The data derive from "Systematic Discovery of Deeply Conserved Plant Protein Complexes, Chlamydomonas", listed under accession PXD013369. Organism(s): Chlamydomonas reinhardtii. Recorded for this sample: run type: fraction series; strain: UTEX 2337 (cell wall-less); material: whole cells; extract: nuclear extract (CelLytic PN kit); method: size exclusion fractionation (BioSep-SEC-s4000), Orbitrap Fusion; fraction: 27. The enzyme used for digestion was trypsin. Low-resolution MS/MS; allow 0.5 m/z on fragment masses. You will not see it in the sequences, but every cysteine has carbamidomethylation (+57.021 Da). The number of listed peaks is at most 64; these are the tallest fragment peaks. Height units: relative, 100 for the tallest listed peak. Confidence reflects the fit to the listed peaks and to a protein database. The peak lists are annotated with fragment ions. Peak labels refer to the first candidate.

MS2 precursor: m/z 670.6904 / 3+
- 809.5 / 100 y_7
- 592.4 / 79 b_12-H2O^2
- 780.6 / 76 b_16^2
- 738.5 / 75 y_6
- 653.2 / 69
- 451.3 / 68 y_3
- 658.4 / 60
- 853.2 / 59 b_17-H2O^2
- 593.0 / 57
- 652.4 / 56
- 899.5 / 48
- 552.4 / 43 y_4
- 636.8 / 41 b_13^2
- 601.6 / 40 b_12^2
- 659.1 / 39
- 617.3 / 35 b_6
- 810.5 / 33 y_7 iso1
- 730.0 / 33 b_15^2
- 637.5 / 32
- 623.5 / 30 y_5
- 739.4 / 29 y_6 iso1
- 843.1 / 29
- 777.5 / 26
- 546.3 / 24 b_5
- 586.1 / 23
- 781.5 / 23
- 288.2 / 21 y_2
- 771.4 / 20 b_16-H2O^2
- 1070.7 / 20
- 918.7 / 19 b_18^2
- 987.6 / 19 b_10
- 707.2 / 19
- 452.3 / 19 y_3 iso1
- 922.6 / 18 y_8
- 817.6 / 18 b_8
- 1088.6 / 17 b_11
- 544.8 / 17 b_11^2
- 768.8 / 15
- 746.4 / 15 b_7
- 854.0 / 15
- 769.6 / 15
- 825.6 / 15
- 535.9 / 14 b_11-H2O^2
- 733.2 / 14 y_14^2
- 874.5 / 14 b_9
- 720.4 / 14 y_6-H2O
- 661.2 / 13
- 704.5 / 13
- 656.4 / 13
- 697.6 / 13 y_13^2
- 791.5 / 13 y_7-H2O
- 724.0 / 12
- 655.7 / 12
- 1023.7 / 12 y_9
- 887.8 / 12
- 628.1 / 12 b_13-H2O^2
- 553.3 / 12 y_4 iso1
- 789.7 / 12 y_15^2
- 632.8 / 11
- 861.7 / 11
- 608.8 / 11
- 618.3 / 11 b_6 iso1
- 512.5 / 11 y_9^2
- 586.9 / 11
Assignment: MSTLLAEAGLTLADATYLR
Chance of being right: 0.99
Not ruled out: -
Molecular formula: C88H148N22O29S; Theoretical neutral mass: 2009.0503 Da; Bond coverage: 15 of 18; From protein: Uncharacterized protein (CHLRE_12g551350v5, A0A2K3D657); Organism: Chlamydomonas reinhardtii; Measured neutral mass: 2009.049 Da